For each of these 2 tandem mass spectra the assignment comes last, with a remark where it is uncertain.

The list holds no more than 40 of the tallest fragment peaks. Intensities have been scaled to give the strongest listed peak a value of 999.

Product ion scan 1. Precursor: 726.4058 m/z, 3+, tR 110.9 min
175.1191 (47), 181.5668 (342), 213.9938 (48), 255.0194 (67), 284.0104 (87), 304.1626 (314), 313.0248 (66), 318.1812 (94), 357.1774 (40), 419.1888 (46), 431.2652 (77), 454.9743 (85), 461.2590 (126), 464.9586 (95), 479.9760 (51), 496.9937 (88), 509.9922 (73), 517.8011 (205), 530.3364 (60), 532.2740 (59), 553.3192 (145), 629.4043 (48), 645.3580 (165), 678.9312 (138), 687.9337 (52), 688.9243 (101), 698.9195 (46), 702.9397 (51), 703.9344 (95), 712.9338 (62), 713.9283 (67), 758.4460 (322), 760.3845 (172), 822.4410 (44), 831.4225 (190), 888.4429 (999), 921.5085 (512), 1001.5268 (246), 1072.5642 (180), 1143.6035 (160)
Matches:
1. (+42.01)-FKIVVEYIAAIGADLIDER (tentative, 50%)
2. FK(+42.01)IVVEYIAAIGADLIDER (tentative, 50%)
Organism: Saccharomyces cerevisiae
Fragment annotation for the first candidate: 175.1191 (y1), 304.1626 (y2), 318.1812 (b2), 357.1774 (internal IGAD), 419.1888 (y3), 431.2652 (b3), 461.2590 (b7++), 517.8011 (b8++), 530.3364 (b4), 532.2740 (y4), 553.3192 (b9++), 629.4043 (b5), 645.3580 (y5), 758.4460 (b6), 760.3845 (y6), 831.4225 (y7), 888.4429 (y8), 921.5085 (b7), 1001.5268 (y9), 1072.5642 (y10), 1143.6035 (y11)

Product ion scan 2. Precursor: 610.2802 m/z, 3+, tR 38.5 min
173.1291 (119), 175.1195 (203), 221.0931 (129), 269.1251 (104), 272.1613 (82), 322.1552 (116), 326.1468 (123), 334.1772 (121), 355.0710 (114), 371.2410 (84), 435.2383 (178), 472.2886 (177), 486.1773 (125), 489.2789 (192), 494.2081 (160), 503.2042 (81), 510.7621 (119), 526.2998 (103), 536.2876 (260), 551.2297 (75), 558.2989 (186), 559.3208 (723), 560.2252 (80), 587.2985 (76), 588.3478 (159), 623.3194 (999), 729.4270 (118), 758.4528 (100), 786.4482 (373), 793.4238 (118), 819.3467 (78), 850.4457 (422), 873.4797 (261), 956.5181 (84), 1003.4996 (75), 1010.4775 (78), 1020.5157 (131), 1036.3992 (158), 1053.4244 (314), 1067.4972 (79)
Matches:
1. YGIC(+57.02)GPNGC(+57.02)GK(+42.01)STLM(+15.99)R (firm, 99%)
Intensity explained: 70%; Cleavages seen: 13 of 15; Organism: Saccharomyces cerevisiae
Fragment annotation: 175.1195 (y1), 221.0931 (b2), 269.1251 (internal GPN), 322.1552 (y2), 326.1468 (internal GPNG), 334.1772 (b3), 371.2410 (y3-CH4SO), 435.2383 (y3), 472.2886 (y4-CH4SO), 486.1773 (internal PNGC(+57.02)G), 494.2081 (b4), 536.2876 (y4), 551.2297 (b5), 559.3208 (y5-CH4SO), 623.3194 (y5), 729.4270 (y6-CH4SO), 786.4482 (y7-CH4SO), 793.4238 (y6), 819.3467 (b8), 850.4457 (y7), 1003.4996 (y9-CH4SO), 1010.4775 (y8), 1036.3992 (b10), 1067.4972 (y9)

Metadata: This sample is of Saccharomyces cerevisiae origin. The study measures how much alanine is wrongly incorporated into yeast proteins when cells express one of 57 alanine tRNAs with altered anticodons. Each strain carries a single-copy plasmid with one tRNA variant under doxycycline induction, and the proteome is analysed by LC-MS/MS to detect substitutions of the codon-specified amino acid by alanine. Conditions of this sample: material: cells; medium: medium lacking leucine and uracil. Enzymatic digestion was performed using trypsin. Fragmentation: HCD; instrument: Orbitrap Eclipse.